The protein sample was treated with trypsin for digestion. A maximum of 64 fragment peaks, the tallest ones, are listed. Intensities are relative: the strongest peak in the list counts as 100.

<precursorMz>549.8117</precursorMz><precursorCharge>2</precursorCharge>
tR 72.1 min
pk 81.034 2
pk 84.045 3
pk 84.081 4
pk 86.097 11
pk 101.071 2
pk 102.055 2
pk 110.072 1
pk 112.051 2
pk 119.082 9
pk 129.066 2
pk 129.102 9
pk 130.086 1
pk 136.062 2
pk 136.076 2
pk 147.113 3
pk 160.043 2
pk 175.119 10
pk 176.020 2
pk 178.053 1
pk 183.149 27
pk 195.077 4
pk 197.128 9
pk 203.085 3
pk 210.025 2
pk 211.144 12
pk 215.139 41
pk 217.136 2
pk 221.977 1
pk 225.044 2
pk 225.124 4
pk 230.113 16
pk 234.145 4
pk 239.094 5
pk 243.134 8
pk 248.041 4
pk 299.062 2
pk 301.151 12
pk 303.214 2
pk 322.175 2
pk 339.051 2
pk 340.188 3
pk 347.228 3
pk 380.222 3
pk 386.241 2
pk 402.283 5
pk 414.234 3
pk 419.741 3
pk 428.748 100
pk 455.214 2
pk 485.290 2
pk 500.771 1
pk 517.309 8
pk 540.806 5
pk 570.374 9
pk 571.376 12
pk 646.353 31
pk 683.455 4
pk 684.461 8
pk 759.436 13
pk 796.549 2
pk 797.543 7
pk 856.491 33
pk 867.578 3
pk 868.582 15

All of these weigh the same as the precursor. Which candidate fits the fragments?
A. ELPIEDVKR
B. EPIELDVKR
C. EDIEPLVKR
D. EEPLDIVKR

Choose A, ELPIEDVKR.

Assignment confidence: confident
Labelled peaks: immonium E-H2O at 84.045, immonium K-NH3 at 84.081, immonium L/I at 86.097, a1 at 102.055, y1 at 175.119, internal LP-CO at 183.149, internal LP at 211.144, a2 at 215.139, b2-H2O at 225.124, b2 at 243.134, y2 at 303.214, b3-H2O at 322.175, b3 at 340.188, y6 2+ at 380.222, y3 at 402.283, y7-H2O 2+ at 419.741, y7 2+ at 428.748, internal PIED at 455.214, y8 2+ at 485.290, y4 at 517.309, p-H2O 2+ at 540.806, y5 at 646.353, y6 at 759.436, y7 at 856.491
Likely co-fragmented peptide: TQAILPLRGK, charge 2, m/z 548.85; its peaks: y1 at 147.113, b2 at 230.113, b3 at 301.151, b4 at 414.234, y5 at 570.374, y6 at 683.455, y8 at 867.578